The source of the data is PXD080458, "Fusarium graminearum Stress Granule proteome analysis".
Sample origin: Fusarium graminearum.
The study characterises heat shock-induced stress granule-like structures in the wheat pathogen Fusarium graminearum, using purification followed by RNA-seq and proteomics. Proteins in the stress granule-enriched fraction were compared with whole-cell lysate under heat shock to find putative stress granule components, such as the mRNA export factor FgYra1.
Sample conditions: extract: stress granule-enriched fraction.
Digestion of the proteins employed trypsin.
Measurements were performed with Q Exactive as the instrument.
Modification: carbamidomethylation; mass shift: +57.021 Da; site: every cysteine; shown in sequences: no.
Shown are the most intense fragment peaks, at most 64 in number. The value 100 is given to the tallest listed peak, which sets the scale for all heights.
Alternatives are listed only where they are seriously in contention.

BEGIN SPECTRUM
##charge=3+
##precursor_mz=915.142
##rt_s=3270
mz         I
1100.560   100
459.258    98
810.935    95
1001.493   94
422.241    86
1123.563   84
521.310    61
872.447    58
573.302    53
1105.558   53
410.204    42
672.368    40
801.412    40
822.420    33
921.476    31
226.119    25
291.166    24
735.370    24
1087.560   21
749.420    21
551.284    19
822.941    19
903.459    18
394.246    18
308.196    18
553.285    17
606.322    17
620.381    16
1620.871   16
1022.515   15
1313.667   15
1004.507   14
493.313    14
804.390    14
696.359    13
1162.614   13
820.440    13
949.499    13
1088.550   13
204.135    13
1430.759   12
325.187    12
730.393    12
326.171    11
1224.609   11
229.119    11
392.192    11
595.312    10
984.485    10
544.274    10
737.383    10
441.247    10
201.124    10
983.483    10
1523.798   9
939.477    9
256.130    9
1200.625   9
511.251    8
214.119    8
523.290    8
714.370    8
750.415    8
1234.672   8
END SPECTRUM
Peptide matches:
- PSPGAPVESVTTPPLNVVEAEVNPASGK, 99%
Modifications: none | Theoretical neutral mass: 2742.4076 Da | Share of listed intensity explained: 80% | Backbone bonds with an ion: 17 of 27 | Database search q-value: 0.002
Assigned peaks:
- 204.135: y2
- 291.166: y3
- 459.258: y5
- 573.302: y6
- 672.368: y7
- 801.412: y8
- 872.447: y9
- 1001.493: y10
- 1100.560: y11
- 1313.667: y13
- 1523.798: y15
- 1620.871: y16
- 810.935: y16²⁺
- 410.204: b5
- 606.322: b7
- 735.370: b8
- 921.476: b10
- 1022.515: b11
- 1123.563: b12
- 1430.759: b15
- 441.247: y5-H2O
- 983.483: y10-H2O
- 392.192: b5-H2O
- 804.390: b9-H2O
- 903.459: b10-H2O
- 1004.507: b11-H2O
- 1105.558: b12-H2O
- 201.124: int. VT
- 214.119: int. NV
- 226.119: int. PGA
- 229.119: int. VE
- 256.130: int. PAS
- 308.196: int. PPL
- 325.187: int. PLN
- 326.171: int. PVE
- 422.241: int. PPLN
- 521.310: int. PPLNV
- 551.284: int. PGAPVE
- 620.381: int. PPLNVV
- 984.485: y10-H2O M+1